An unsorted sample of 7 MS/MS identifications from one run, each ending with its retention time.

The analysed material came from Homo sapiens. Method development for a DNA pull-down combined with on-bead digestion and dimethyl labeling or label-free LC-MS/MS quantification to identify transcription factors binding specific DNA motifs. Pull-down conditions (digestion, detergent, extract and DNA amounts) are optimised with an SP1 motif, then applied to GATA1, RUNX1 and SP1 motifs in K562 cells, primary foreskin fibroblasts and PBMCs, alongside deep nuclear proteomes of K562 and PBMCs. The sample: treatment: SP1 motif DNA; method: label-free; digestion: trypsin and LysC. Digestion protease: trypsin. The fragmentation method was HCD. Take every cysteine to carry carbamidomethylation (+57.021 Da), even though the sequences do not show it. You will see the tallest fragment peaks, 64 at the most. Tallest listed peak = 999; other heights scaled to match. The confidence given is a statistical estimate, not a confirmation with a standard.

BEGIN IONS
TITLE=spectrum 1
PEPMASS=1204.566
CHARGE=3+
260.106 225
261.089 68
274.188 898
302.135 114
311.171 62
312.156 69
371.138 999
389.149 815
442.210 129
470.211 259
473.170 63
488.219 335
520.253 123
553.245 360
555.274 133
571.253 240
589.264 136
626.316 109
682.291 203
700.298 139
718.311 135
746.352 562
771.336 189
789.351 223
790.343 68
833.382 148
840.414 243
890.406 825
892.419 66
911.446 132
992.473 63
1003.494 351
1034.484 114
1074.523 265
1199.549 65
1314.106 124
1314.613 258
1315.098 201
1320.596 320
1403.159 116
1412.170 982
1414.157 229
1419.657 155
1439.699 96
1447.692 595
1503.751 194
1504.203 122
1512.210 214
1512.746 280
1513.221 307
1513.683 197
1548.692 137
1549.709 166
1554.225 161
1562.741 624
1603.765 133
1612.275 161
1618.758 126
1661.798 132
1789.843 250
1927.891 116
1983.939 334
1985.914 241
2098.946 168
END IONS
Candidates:
- EMQVTEAPVTQEAVN(deam)GHGALEVDMALGSPEMDVR	99%
Interpreted peaks: 371.138 [b(3)-18], 1412.170 [y(27)^2], 274.188 [y(2)], 890.406 [y(8)], 389.149 [b(3)], 1562.741 [y(30)^2], 1447.692 [y(28)^2], 746.352 [y(6)], 1003.494 [y(9)], 488.219 [b(4)], 1983.939 [y(19)], 1320.596 [y(12)], 1074.523 [y(10)], 470.211 [b(4)-18], 1314.613 [y(25)^2 13C], 1789.843 [y(17)], 571.253 [b(5)-18], 260.106 [int. MQ], 789.351 [b(7)], 1512.210 [y(29)^2], 771.336 [b(7)-18], 2098.946 [y(20)], 1549.709 [y(14) 13C], 1554.225 [y(30)-17^2], 1612.275 [y(31)^2], 1419.657 [y(13)], 833.382 [y(7)], 700.298 [b(6)-18], 1548.692 [y(14)], 589.264 [b(5)], 718.311 [b(6)], 555.274 [int. PVTQE], 1603.765 [y(31)-17^2], 1661.798 [y(15)], 1314.106 [y(25)^2], 520.253 [y(4)], 1403.159 [y(27)-18^2], 302.135 [int. TEA], 626.316 [int. PVTQEA], 261.089 [b(2)], 1199.549 [y(23)^2], 992.473 [y(19)^2], 473.170 [int. PEMD]
Elution time: 101.6 minutes

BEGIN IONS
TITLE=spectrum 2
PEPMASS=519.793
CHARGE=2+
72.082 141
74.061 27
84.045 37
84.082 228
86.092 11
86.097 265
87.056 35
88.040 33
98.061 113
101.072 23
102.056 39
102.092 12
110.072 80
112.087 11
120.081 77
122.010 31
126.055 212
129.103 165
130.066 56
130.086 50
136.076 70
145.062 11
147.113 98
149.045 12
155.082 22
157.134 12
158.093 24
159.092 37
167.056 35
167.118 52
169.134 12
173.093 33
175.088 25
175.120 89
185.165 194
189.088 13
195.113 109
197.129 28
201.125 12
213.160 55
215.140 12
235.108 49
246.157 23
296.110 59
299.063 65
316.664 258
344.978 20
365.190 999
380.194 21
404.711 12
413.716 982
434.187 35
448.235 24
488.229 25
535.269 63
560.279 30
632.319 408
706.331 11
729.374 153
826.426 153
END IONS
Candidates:
- LVPPPSAMAR	99%
Interpreted peaks: 365.190 [y(7)^2], 413.716 [y(8)^2], 632.319 [y(6)], 86.097 [immonium L/I], 316.664 [y(6)^2], 185.165 [a(2)], 826.426 [y(8)], 729.374 [y(7)], 72.082 [immonium V], 195.113 [int. PP], 175.120 [y(1)], 535.269 [y(5)], 213.160 [b(2)], 167.118 [int. PP-28], 197.129 [int. VP], 158.093 [y(1)-17], 448.235 [y(4)], 246.157 [y(2)], 404.711 [y(8)-18^2], 169.134 [int. VP-28], 112.087 [immonium R-17]
Elution time: 40.5 minutes

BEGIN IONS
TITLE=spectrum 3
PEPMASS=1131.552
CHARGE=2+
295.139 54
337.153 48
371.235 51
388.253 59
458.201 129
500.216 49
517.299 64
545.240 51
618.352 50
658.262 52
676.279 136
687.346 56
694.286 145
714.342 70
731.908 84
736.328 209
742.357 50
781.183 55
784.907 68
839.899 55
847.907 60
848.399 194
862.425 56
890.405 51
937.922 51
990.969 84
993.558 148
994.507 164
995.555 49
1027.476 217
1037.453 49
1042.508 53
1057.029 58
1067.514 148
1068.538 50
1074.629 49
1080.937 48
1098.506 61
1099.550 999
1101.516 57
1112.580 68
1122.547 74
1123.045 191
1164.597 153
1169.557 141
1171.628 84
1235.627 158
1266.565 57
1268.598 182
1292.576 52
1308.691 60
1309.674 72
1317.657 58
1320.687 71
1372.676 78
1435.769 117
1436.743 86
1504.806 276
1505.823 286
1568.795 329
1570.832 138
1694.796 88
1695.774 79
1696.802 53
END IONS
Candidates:
- AGPSYSMPVHAAVQM(ox)TTEQLK	99%
Interpreted peaks: 1099.550 [precursor-64^2], 1568.795 [y(14)], 1504.806 [y(14)-64], 1027.476 [b(10)], 1123.045 [precursor-17^2], 1268.598 [b(13)], 994.507 [y(8)], 1235.627 [y(11)], 1164.597 [y(10)], 1067.514 [y(19)^2], 694.286 [b(7)], 1169.557 [b(12)], 676.279 [b(7)-18], 458.201 [b(5)-18], 1171.628 [y(11)-64], 1372.676 [y(12)], 1122.547 [precursor-18^2], 784.907 [y(14)^2], 517.299 [y(4)], 1098.506 [b(11)], 1308.691 [y(12)-64], 388.253 [y(3)], 295.139 [b(4)-18], 371.235 [y(3)-17], 545.240 [b(6)-18], 890.405 [b(9)], 937.922 [b(18)^2], 618.352 [y(5)]
Elution time: 67.5 minutes

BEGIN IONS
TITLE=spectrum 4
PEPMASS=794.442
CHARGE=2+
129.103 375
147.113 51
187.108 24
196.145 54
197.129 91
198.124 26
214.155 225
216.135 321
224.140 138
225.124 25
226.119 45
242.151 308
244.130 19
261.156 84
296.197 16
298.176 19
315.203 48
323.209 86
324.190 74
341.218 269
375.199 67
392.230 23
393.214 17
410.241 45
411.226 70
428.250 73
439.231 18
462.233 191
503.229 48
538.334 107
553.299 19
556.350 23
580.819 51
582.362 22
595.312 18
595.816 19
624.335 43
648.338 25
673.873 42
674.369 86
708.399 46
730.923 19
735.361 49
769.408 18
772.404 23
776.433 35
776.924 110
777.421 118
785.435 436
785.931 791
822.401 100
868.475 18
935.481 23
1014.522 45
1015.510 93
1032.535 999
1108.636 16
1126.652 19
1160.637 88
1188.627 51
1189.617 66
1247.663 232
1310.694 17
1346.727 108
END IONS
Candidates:
- QLVSKPLSSSVSNNK	99%
Interpreted peaks: 1032.535 [y(10)], 785.931 [precursor-17^2], 785.435 [precursor-18^2], 129.103 [y(1)-18], 216.135 [int. SK], 242.151 [b(2)], 341.218 [b(3)], 1247.663 [y(12)], 214.155 [a(2)], 462.233 [y(4)], 224.140 [b(2)-18], 1346.727 [y(13)], 538.334 [b(5)-18], 822.401 [y(8)], 1015.510 [y(10)-17], 1160.637 [y(11)], 323.209 [b(3)-18], 261.156 [y(2)], 324.190 [b(3)-17], 428.250 [b(4)], 411.226 [b(4)-17], 375.199 [y(3)], 580.819 [y(11)^2], 147.113 [y(1)], 735.361 [y(7)], 315.203 [int. VSK], 410.241 [b(4)-18], 1014.522 [y(10)-18], 624.335 [y(12)^2], 673.873 [y(13)^2], 198.124 [int. SK-18], 225.124 [b(2)-17], 648.338 [y(6)], 187.108 [int. VS], 935.481 [y(9)], 556.350 [b(5)], 1126.652 [b(11)], 244.130 [y(2)-17], 298.176 [int. PLS], 1310.694 [b(13)-17], 1108.636 [b(11)-18]
Elution time: 29.1 minutes

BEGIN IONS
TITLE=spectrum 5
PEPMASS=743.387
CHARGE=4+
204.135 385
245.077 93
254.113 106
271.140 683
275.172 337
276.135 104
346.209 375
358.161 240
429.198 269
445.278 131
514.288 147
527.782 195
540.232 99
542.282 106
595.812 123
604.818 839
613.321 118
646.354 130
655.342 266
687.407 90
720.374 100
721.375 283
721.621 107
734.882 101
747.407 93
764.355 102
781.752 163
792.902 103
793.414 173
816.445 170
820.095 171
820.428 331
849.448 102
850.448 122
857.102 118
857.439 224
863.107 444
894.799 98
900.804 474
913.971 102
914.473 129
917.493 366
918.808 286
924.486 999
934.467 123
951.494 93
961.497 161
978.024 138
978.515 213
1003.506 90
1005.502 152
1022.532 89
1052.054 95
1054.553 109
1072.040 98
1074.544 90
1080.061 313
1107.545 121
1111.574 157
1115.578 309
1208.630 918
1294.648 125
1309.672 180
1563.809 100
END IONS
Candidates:
- AQALEDLAGFKELFQTPGHTEELVAAGK	99%
Interpreted peaks: 924.486 [y(26)^3], 1208.630 [y(12)], 604.818 [y(12)^2], 271.140 [b(3)], 900.804 [y(25)^3], 863.107 [y(24)^3], 204.135 [y(2)], 346.209 [y(4)], 917.493 [y(9)], 275.172 [y(3)], 820.428 [y(23)^3 13C], 1080.061 [y(20)^2], 1115.578 [y(21)^2], 429.198 [int. ALED], 655.342 [y(13)^2], 358.161 [int. LED], 527.782 [y(10)^2], 1309.672 [y(13)], 820.095 [y(23)^3], 816.445 [y(8)], 781.752 [y(22)^3], 1111.574 [y(11)], 978.024 [y(18)^2], 445.278 [y(5)], 914.473 [y(17)^2 13C], 595.812 [y(12)-18^2], 1054.553 [y(10)], 254.113 [b(3)-17], 276.135 [int. FQ], 792.902 [y(15)^2], 913.971 [y(17)^2], 849.448 [y(16)^2], 720.374 [y(20)^3], 245.077 [int. ED], 687.407 [y(7)]
Elution time: 108.6 minutes

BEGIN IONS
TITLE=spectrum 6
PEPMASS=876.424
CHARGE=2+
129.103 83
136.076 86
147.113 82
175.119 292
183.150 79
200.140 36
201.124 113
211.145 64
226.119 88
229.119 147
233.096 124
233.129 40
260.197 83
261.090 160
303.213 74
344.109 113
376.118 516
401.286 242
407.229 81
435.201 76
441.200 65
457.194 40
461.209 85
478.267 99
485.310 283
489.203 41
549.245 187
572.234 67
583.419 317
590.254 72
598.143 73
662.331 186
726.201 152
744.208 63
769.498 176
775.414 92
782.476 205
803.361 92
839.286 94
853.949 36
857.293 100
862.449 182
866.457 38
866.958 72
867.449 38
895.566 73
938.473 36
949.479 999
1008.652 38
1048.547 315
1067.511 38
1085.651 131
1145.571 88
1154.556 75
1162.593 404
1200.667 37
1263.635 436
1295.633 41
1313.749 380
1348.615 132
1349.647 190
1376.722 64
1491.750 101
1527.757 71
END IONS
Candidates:
- MEDLTNVSSLLNMER	99%
Interpreted peaks: 949.479 [y(8)], 376.118 [b(3)], 1263.635 [y(11)], 1162.593 [y(10)], 1048.547 [y(9)], 175.119 [y(1)], 549.245 [y(4)], 662.331 [y(5)], 862.449 [y(7)], 261.090 [b(2)], 229.119 [int. DL], 233.096 [a(2)], 201.124 [int. SL], 1491.750 [y(13)], 775.414 [y(6)], 803.361 [b(7)], 1145.571 [y(10)-17], 461.209 [a(4)], 435.201 [y(3)], 590.254 [b(5)], 572.234 [b(5)-18], 1376.722 [y(12)], 489.203 [b(4)]
Elution time: 105.2 minutes

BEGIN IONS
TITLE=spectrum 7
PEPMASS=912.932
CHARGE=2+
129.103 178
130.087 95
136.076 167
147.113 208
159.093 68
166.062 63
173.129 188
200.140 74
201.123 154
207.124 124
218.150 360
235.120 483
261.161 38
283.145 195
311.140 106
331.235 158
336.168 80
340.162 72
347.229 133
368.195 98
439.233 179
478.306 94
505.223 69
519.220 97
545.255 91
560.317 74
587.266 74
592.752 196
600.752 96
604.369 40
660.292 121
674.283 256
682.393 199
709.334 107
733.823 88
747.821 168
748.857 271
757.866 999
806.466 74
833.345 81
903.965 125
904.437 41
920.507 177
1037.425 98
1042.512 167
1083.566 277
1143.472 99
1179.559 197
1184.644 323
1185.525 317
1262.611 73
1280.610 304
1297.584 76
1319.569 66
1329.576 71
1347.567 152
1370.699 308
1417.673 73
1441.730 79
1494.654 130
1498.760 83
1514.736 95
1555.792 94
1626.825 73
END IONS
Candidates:
- FYPHTHNMDGFFIAK	99%
Interpreted peaks: 757.866 [y(13)^2], 235.120 [int. PH], 218.150 [y(2)], 1280.610 [y(11)], 748.857 [y(13)-18^2], 674.283 [b(11)^2], 147.113 [y(1)], 682.393 [y(6)], 1179.559 [y(10)], 283.145 [a(2)], 129.103 [y(1)-18], 747.821 [b(12)^2], 136.076 [immonium Y], 1042.512 [y(9)], 331.235 [y(3)], 201.123 [y(2)-17], 1347.567 [b(11)], 1494.654 [b(12)], 207.124 [int. PH-28], 709.334 [y(12)^2], 311.140 [b(2)], 1143.472 [b(9)], 600.752 [b(10)^2], 130.087 [y(1)-17], 1514.736 [y(13)], 478.306 [y(4)], 545.255 [b(4)], 336.168 [int. PHT], 587.266 [int. PHTHN], 200.140 [y(2)-18], 1262.611 [y(11)-18], 1417.673 [y(12)], 1319.569 [a(11)], 261.161 [int. FI]
Elution time: 67.8 minutes